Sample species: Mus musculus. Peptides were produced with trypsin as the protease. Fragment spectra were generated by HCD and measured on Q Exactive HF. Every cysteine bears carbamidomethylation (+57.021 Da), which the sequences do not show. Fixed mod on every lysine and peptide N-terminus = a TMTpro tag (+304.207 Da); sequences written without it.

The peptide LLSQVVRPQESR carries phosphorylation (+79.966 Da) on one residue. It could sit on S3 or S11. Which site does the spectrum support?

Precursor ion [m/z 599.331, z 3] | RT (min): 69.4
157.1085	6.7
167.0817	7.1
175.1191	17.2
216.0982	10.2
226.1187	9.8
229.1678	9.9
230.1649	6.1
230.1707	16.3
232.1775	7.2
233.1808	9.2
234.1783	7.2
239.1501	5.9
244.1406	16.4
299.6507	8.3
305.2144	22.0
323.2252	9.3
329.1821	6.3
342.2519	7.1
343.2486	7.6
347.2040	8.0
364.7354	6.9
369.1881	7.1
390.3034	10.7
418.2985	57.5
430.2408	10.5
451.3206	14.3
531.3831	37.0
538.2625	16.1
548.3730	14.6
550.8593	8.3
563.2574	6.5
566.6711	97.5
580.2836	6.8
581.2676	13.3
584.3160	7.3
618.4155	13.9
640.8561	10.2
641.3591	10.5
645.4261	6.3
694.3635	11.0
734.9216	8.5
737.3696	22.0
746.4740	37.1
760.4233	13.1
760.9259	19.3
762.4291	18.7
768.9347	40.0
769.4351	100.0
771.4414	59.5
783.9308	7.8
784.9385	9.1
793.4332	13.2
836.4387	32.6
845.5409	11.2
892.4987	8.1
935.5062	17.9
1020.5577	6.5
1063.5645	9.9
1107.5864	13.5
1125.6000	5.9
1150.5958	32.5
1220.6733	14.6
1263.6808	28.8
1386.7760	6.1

What is seen for b3+ at 618.4155, b4+ at 746.4740 and b5+ at 845.5409 fits S11 and does not fit S3. Position of the modification: S11. Written out: LLSQVVRPQES(ph)R.

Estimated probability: 99%
Peak labels: 175.1191 = y1+, 418.2985 = b1+, 531.3831 = b2+, 618.4155 = b3+, 746.4740 = b4+, 845.5409 = b5+, 550.8593 = b7++, 157.1085 = y1-H2O+, 244.1406 = y2-H3PO4+, 299.6507 = y5-H3PO4++, 584.3160 = y10-H3PO4++, 640.8561 = y11-H3PO4++, 390.3034 = a1+, 566.6711 = prec-H3PO4+++, 329.1821 = int. LSQ, 305.2144 = cleaved tag, 641.3591 = y11-H3PO4++ M+1